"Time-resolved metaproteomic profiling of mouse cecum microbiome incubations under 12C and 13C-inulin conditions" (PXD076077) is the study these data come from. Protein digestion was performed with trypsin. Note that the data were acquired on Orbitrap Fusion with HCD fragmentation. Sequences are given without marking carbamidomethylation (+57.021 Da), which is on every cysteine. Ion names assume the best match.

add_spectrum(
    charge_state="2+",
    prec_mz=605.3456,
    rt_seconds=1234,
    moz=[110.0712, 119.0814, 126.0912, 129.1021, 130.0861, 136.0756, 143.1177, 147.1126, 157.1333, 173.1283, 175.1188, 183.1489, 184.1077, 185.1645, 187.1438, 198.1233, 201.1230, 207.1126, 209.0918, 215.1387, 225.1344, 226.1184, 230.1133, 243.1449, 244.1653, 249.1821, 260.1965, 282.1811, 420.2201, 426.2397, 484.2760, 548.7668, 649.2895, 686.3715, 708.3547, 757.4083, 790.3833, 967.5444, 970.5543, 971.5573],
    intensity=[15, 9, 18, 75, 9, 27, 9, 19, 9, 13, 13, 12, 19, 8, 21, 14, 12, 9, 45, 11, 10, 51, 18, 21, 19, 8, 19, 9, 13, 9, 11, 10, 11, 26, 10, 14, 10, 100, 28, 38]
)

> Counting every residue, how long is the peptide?
The peptide has 11 residues.

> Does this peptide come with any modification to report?
Modifications to report: none.

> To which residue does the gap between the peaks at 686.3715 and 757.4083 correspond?
The step is 71.0368; alanine (A) has residue mass 71.0371 and matches it.

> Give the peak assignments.
129.10 y1-H2O
130.09 y1-NH3
147.11 y1
225.13 b2-H2O
226.12 b2-NH3
243.14 b2
260.20 y2
282.18 int PLA
484.28 y9++
686.37 y6
757.41 y7
967.54 y9

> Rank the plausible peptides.
1) NKPLAPDVDLK [very strong, 99%]

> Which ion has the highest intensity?
The peak at m/z 967.5444 comes from y9, that is, the last 9 residues (PLAPDVDLK), charge 1+.

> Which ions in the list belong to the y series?
y1, y2, y6, y7 and y9.

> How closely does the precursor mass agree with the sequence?
Against the calculated m/z of 605.3455, the error is +0.1 ppm.